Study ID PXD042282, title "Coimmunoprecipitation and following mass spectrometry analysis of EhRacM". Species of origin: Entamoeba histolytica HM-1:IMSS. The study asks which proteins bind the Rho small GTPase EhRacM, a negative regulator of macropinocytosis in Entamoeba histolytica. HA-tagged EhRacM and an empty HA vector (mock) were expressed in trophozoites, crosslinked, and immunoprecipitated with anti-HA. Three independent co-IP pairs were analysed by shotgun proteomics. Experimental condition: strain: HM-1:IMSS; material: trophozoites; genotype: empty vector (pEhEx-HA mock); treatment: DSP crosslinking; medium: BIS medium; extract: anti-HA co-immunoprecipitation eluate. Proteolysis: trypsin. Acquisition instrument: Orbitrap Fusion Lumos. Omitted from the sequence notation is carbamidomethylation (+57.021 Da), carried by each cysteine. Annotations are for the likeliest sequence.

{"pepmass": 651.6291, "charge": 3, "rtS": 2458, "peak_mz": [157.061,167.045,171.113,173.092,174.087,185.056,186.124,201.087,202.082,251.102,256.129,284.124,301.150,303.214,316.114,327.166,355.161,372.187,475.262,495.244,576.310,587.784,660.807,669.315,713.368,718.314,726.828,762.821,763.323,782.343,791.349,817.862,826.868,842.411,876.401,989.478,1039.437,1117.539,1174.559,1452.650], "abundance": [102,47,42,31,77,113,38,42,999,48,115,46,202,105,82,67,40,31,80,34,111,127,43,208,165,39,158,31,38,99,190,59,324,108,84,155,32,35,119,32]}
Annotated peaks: 171.113 is internal VA; 173.092 is internal AE-CO; 174.087 is a2; 185.056 is b2-NH3; 201.087 is internal AE; 202.082 is b2; 284.124 is b3-NH3; 301.150 is b3; 303.214 is y2; 316.114 is internal AED; 355.161 is b4-NH3; 372.187 is b4; 475.262 is y4; 495.244 is y8(2+); 576.310 is y5; 587.784 is y10(2+); 660.807 is y11-NH3(2+); 669.315 is y11(2+); 713.368 is y6; 718.314 is y12-NH3(2+); 726.828 is y12(2+); 782.343 is y13-H2O(2+); 791.349 is y13(2+); 817.862 is y14-H2O(2+); 826.868 is y14(2+); 842.411 is y7; 876.401 is y15(2+); 989.478 is y8; 1117.539 is y9; 1174.559 is y10; 1452.650 is y12
Peptide: SNVAEDYGQFEHTGDRK
Conf.: 99%
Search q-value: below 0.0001; Source protein: Dynamin-like protein (EHI_052740, C4M3R5); Residues: 71-87; Order not shown by the fragments: S1-N2, G14-D15, R16-K17